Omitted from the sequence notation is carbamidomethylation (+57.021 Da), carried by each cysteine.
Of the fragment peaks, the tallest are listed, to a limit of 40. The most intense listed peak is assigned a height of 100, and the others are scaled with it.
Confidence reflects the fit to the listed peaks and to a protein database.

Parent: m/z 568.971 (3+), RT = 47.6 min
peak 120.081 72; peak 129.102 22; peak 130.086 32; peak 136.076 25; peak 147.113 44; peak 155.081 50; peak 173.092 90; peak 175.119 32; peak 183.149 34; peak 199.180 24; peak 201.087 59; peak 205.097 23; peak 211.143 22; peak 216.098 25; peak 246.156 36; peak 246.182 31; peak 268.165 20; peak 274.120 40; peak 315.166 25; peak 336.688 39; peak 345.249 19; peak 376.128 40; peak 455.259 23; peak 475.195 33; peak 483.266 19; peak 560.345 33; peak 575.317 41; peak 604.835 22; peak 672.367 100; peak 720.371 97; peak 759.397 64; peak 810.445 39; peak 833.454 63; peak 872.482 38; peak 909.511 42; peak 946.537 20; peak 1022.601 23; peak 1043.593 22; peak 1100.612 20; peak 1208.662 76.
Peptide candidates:
1. AEFGSLGPLLCSQVVK (99%)
Formula: C76H125N19O23S
Cleavages seen: 10 of 15
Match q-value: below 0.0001
Source protein: Transcription initiation factor TFIID subunit 6 (TAF6, P49848)
Position in protein: 450-465
Protein's organism: Homo sapiens
Peak identities: Imm-F 120.081, y1-H2O 129.102, y1-NH3 130.086, y1 147.113, a2 173.092, b2 201.087, y2 246.182, LGP internal 268.165, SQV internal 315.166, y3 345.249, CSQ internal 376.128, CSQV internal 475.195, y5 560.345, y6 720.371, y7 833.454, y8 946.537, y9 1043.593, y10 1100.612

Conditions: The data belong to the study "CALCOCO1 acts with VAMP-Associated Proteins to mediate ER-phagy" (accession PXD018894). The sample was taken from Homo sapiens. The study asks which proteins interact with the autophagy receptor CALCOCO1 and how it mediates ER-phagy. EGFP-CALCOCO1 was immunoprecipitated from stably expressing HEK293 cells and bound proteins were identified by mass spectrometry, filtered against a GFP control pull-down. Experimental condition: strain: Flp-In T-REx HEK293; material: cell lysate; genotype: stable expression of EGFP-CALCOCO1; treatment: bait: EGFP-CALCOCO1; extract: GFP immunoprecipitate. The enzyme used for digestion was trypsin. Fragment spectra were generated by HCD and measured on Q Exactive.